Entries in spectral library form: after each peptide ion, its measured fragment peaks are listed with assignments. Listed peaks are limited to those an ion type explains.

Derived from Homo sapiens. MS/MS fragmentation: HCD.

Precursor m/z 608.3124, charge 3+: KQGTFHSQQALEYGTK
110.072 24 imm H
129.103 100 y1-H2O
130.087 7 y1-NH3
136.077 8 imm Y
147.114 22 y1
239.153 7 b2-H2O
240.137 15 b2-NH3
248.163 7 y2
305.184 20 y3
350.183 9 b6++
393.701 9 b7++
448.725 8 b8-H2O++
457.730 7 b8++
468.249 45 y4
513.244 5 b9-NH3++
521.761 9 b9++
557.280 8 b10++
562.308 8 b5
597.298 41 y5
602.639 73 prec-NH3+++
613.828 13 b11++
622.310 6 y11-H2O++
631.316 18 y11++
678.341 8 b12++
699.356 9 b6
710.376 21 y6
774.884 9 y14-H2O++
775.373 13 y14-NH3++
781.418 35 y7
783.884 35 y14++
830.401 18 b15-NH3++
838.912 37 b15++
839.406 80 y15-NH3++
847.917 23 y15++
891.464 6 y8-H2O
892.452 7 y8-NH3
909.475 24 y8
914.454 7 b8
1020.508 6 y9-NH3
1124.568 26 y10
Estimated probability: 99%